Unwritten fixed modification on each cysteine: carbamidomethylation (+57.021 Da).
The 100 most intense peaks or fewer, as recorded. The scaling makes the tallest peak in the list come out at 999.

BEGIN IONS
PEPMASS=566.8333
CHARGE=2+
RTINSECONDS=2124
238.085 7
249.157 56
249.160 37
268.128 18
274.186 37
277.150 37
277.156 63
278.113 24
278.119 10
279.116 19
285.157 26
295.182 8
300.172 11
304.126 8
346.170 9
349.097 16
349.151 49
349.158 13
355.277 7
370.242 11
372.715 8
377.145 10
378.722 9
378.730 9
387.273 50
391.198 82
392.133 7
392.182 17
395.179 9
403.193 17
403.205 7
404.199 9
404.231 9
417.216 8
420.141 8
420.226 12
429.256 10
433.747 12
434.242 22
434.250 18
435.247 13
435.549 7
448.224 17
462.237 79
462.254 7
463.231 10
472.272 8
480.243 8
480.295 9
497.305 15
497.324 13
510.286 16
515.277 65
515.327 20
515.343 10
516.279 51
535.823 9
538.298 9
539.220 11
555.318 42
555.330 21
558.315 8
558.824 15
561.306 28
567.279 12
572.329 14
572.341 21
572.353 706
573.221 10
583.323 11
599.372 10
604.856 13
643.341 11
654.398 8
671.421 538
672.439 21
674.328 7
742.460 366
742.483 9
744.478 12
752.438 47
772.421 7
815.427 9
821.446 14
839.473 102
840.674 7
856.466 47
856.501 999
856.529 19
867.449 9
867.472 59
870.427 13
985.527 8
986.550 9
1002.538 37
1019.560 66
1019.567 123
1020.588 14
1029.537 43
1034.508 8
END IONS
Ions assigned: y8 = 856.501; y5 = 572.353; y6 = 671.421; y7 = 742.460; y8-NH3 = 839.473; b3 = 391.198; b4 = 462.237; y9 = 1019.560; b2 = 277.156; y3 = 387.273; internal YNA = 349.151; a2 = 249.160; y9-NH3 = 1002.538; y2 = 274.186; b5 = 561.306; internal NAV = 285.157; internal YN = 278.113; a4 = 434.242; y5-NH3 = 555.330; y4 = 515.327; internal YNAV = 448.224; y9^2+ = 510.286; a4 13C = 435.247; y4-H2O = 497.324; y3-NH3 = 370.242; precursor-NH3^2+ = 558.315; y6-NH3 = 654.398
Likeliest peptide: LYNAVGQLVR
Chance of being right: 0.99
Mods: none | Theoretical neutral mass: 1131.6400 Da | Precursor mass error: +10.6 ppm | Bonds covered: 8 of 9

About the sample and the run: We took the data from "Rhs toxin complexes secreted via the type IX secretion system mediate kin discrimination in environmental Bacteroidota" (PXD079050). The material is from Chryseobacterium nematophagum. The sample: material: culture supernatant (secreted proteins); genotype: wild type; time: overnight culture; extract: TCA precipitation. Peptides were generated by digestion with trypsin. Spectrometer: timsTOF HT.